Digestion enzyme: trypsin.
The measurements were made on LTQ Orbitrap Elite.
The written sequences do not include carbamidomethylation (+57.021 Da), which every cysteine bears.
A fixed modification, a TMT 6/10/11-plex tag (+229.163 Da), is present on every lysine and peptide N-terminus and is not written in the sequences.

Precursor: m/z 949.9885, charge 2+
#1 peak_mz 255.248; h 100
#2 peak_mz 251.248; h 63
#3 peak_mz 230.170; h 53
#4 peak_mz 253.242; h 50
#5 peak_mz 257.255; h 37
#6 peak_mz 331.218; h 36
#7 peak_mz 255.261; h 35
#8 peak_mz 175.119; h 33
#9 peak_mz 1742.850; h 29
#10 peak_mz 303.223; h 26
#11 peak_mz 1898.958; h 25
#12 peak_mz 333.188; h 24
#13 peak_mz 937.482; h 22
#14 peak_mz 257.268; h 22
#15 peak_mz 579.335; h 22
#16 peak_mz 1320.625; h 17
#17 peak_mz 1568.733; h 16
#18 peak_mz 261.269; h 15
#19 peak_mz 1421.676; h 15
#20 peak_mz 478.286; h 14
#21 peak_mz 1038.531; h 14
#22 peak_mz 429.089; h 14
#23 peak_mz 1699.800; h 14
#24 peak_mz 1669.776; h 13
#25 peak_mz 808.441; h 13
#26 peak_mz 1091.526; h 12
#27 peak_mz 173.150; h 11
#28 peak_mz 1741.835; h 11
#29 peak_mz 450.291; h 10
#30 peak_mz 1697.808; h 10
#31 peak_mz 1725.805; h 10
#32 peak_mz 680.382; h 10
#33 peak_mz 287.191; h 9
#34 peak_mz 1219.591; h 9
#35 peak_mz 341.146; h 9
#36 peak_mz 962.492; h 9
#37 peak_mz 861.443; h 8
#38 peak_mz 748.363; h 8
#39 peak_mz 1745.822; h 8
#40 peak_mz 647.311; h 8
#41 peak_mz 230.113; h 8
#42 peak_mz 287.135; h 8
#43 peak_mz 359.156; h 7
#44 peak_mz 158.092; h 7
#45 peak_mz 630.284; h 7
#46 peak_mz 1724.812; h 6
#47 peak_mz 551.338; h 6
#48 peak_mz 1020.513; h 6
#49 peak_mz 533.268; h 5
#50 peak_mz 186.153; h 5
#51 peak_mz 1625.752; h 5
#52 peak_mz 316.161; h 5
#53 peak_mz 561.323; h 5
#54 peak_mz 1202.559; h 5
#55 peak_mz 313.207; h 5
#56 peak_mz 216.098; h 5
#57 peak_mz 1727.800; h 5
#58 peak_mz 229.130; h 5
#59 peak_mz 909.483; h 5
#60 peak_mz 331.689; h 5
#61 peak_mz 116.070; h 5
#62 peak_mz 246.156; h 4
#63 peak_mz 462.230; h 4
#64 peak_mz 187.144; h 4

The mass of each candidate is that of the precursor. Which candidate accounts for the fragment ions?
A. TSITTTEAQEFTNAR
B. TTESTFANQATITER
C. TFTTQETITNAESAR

Answer: C

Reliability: near certain
Annotated peaks: 230.170 -> cleaved tag, 331.218 -> b1, 175.119 -> y1, 303.223 -> a1, 1898.958 -> precursor, 333.188 -> y3, 937.482 -> b6, 579.335 -> b3, 1421.676 -> y13, 478.286 -> b2, 1038.531 -> b7, 808.441 -> b5, 1091.526 -> y10, 450.291 -> a2, 680.382 -> b4, 1219.591 -> y11, 341.146 -> int. TQE-H2O, 962.492 -> y9, 861.443 -> y8, 748.363 -> y7, 647.311 -> y6, 287.135 -> int. TNA, 359.156 -> int. TQE, 158.092 -> y1-NH3, 630.284 -> y6-NH3, 551.338 -> a3, 1020.513 -> b7-H2O, 533.268 -> y5, 316.161 -> y3-NH3, 561.323 -> b3-H2O, 1202.559 -> y11-NH3, 229.130 -> y2-NH3, 909.483 -> a6, 246.156 -> y2, 462.230 -> y4